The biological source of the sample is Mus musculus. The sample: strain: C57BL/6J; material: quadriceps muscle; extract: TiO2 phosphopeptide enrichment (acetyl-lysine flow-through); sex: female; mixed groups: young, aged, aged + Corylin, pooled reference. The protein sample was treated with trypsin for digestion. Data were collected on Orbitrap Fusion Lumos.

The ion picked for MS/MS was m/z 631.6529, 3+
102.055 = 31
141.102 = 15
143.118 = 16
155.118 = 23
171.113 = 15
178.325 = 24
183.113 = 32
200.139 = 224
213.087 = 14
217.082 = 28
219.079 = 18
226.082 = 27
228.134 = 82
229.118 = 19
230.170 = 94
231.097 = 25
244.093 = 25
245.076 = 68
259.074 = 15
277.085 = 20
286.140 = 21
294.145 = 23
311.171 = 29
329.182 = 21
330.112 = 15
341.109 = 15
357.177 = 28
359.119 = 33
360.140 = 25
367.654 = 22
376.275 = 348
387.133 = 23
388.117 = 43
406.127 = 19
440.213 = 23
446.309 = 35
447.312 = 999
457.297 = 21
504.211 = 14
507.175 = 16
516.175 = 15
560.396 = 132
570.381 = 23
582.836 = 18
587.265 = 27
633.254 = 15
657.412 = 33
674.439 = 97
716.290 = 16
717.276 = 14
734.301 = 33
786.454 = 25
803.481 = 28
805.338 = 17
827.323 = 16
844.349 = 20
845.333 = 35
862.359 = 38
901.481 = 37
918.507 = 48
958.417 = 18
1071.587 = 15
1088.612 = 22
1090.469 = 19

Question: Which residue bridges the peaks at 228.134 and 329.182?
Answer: Delta = 101.048; match: threonine (T) (residue mass 101.048).

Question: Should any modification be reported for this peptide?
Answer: Yes, report oxidation on M6 and a TMT 6/10/11-plex tag on K15.

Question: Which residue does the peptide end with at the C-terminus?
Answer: Lysine, i.e. K.

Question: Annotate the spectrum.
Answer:
376.275 → y1 +K[+229.1629]
447.312 → y2 +A
560.396 → y3 +I
674.439 → y4 +N
803.481 → y5 +E
918.507 → y6 +D
1088.612 → y8 +GL
228.134 → b2 +NL
329.182 → b3 +T
587.265 → b5 +EE
734.301 → b6 +M[+15.9949]
805.338 → b7 +A
862.359 → b8 +G
1090.469 → b10 +LD
657.412 → y4-NH3
786.454 → y5-NH3
901.481 → y6-NH3
1071.587 → y8-NH3
311.171 → b3-H2O
440.213 → b4-H2O
716.290 → b6-H2O
717.276 → b6-NH3
844.349 → b8-H2O
845.333 → b8-NH3
958.417 → b9-NH3
200.139 → a2
143.118 → int GL-CO
171.113 → int GL
213.087 → int TE-H2O
217.082 → int DE-CO
219.079 → int M[+15.9949]A
226.082 → int EN-H2O
229.118 → int LD
231.097 → int TE
244.093 → int EN
245.076 → int DE
259.074 → int EM[+15.9949]-H2O
277.085 → int EM[+15.9949]
286.140 → int GLD
341.109 → int DEN-H2O
357.177 → int ENI
359.119 → int DEN
360.140 → int TEE
388.117 → int EEM[+15.9949]-H2O
406.127 → int EEM[+15.9949]
507.175 → int TEEM[+15.9949]
102.055 → immonium E
230.170 → cleaved tag

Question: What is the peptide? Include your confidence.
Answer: NLTEEM[+15.9949]AGLDENIAK[+229.1629] [secure, 99%]

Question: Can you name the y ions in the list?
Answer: y1, y2, y3, y4, y5, y6 and y8.